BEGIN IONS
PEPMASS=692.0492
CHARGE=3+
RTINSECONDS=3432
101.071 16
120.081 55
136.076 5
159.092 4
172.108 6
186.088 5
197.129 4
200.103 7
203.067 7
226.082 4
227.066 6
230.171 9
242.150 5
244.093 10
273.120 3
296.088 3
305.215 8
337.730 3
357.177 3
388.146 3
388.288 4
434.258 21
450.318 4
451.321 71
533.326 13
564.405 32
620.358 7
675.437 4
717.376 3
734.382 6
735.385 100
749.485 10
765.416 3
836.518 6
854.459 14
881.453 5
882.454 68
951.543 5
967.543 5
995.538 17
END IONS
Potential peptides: {"[+304.2071]-EVSDFIQDSGQIK[+304.2071]": "99%"}
Precursor error: +0.9 ppm
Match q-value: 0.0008
Species: Homo sapiens
Precursor neutral mass: 2073.126 Da
Peak assignments: 735.385 -> b4, 451.321 -> y1, 882.454 -> b5, 120.081 -> Imm-F, 564.405 -> y2, 434.258 -> b1, 995.538 -> b6, 101.071 -> Imm-Q, 854.459 -> a5, 533.326 -> b2, 244.093 -> int. QD, 749.485 -> y4, 305.215 -> intact tag, 620.358 -> b3, 203.067 -> int. SD, 836.518 -> y5, 951.543 -> y6, 186.088 -> int. GQ, 242.150 -> int. IQ, 967.543 -> a6, 675.437 -> y3-NH3, 717.376 -> b4-H2O, 273.120 -> int. SGQ, 388.146 -> int. QDSG, 357.177 -> int. IQD

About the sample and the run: The biological material was derived from Homo sapiens. Conditions of this sample: strain: PC3; fraction: 7. Enzyme used for proteolysis: trypsin. Recorded with HCD fragmentation (instrument: Q Exactive).